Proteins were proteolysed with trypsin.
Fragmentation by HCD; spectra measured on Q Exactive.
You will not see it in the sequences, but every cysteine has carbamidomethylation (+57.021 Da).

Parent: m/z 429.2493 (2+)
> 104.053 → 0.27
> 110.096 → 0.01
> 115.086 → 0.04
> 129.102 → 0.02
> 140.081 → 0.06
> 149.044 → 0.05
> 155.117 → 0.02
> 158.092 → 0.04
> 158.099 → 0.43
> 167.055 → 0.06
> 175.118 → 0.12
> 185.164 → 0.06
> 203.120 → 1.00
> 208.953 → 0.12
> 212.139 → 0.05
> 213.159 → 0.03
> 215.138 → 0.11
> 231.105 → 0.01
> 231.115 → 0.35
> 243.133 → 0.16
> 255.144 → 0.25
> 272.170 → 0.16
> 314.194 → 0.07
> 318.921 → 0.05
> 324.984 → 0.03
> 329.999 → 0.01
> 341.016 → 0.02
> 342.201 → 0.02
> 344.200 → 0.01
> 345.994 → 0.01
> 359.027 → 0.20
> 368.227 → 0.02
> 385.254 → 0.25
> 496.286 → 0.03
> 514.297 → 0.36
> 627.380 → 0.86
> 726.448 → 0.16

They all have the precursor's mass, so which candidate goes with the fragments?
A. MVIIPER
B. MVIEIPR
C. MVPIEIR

Answer: B
Number of matched b and y ions: 7 for A, 9 for B and 5 for C.

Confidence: confident
Fragment annotation: y1 at 175.118, y2 at 272.170, y3 at 385.254, y4 at 514.297, y5 at 627.380, y5++ at 314.194, y6 at 726.448, b2 at 231.115, b3 at 344.200, y1-NH3 at 158.092, y2-NH3 at 255.144, y3-NH3 at 368.227, y4-H2O at 496.286, a2 at 203.120, int VI-CO at 185.164, int VI at 213.159, int IE-CO at 215.138, int IE at 243.133, int VIE at 342.201, immonium M at 104.053